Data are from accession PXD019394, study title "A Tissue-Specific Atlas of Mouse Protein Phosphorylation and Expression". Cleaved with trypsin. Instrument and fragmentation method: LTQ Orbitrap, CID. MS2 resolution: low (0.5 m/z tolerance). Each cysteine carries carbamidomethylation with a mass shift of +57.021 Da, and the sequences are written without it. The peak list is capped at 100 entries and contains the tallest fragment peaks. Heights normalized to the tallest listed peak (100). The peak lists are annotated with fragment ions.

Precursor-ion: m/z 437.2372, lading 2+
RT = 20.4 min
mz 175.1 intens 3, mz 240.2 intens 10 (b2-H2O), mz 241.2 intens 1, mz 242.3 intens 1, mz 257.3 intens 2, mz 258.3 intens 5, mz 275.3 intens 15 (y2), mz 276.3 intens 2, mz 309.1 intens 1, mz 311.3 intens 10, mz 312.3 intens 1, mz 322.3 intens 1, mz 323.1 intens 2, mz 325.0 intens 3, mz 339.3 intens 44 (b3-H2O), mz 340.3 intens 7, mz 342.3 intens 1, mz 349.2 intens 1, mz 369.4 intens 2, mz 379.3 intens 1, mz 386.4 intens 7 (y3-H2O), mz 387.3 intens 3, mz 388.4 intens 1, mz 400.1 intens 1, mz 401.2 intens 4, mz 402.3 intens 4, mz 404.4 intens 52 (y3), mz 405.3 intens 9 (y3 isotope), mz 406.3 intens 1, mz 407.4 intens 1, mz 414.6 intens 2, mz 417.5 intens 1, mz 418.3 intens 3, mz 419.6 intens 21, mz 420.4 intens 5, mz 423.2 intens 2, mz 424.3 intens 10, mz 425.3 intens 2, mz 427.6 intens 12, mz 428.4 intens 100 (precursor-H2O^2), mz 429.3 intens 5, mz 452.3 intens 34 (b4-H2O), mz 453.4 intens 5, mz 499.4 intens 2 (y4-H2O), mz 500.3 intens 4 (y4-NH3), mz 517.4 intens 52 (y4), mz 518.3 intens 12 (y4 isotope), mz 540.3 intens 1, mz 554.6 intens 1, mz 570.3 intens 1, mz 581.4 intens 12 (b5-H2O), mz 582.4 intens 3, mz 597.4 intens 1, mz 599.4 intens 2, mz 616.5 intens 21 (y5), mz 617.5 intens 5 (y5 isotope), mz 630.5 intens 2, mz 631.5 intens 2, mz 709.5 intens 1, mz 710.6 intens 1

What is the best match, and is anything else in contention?
EQVLEQK (very likely)